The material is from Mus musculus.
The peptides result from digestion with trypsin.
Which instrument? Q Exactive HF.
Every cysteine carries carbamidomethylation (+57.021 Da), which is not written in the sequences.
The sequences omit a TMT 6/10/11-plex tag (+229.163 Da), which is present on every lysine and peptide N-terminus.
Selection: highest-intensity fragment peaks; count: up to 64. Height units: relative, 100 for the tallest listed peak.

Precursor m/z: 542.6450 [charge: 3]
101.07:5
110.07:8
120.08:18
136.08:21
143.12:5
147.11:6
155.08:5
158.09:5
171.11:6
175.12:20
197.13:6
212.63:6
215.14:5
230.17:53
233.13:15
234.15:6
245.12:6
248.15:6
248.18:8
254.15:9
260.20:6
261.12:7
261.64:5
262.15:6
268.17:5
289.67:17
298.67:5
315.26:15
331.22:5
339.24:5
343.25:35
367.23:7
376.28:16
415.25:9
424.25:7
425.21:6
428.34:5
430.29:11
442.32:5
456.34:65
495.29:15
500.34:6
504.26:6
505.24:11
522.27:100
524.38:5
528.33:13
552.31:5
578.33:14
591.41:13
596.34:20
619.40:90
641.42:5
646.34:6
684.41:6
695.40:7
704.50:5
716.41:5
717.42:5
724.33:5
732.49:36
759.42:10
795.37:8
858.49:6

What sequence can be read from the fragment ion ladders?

Precursor m/z 542.6450, charge 3+, neutral mass 1624.913 Da.

For the y series, read from the C-terminus and start from water plus a proton (19.018):
y1 175.12: +156.10 = R
y2 262.15: +87.03 = S
y3 425.21: +163.06 = Y
y4 522.27: +97.06 = P
y6 724.33: +202.06 = maybe A + M, or D + S; order not shown
y7 795.37: +71.04 = A
What is left from the last y ion to MH+: 830.55 = a gap (residues unknown)

b ladder from the N-terminus, baseline proton = 1.007:
b1 343.25: +342.24 = L/I with the terminal +229.16
b2 456.34: +113.09 = L/I
b3 619.40: +163.06 = Y
b4 732.49: +113.09 = L/I

Between the cleavages of b 732.49 and y 795.37, by the precursor mass: 99.07 = V

Sequence with mass gaps: LLYLVA[202.06 Da]PYSR. L = Leu or Ile.

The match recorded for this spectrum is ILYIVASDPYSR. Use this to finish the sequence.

202.06 = SD (calculated 202.059)
Peptide mass: 1624.903 Da (calculated).

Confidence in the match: very strong
Matched peaks:
  175.12 y1 +R
  262.15 y2 +S
  425.21 y3 +Y
  522.27 y4 +P
  261.64 y4^2+
  724.33 y6 +SD
  795.37 y7 +A
  504.26 y9^2+ +IV
  343.25 b1 +I
  456.34 b2 +L
  619.40 b3 +Y
  732.49 b4 +I
  158.09 y1-17
  245.12 y2-17
  505.24 y4-17
  315.26 a1
  428.34 a2
  591.41 a3
  704.50 a4
  143.12 internal-VA-28
  171.11 internal-VA
  233.13 internal-PY-28
  261.12 internal-PY
  136.08 immonium Y
  230.17 whole tag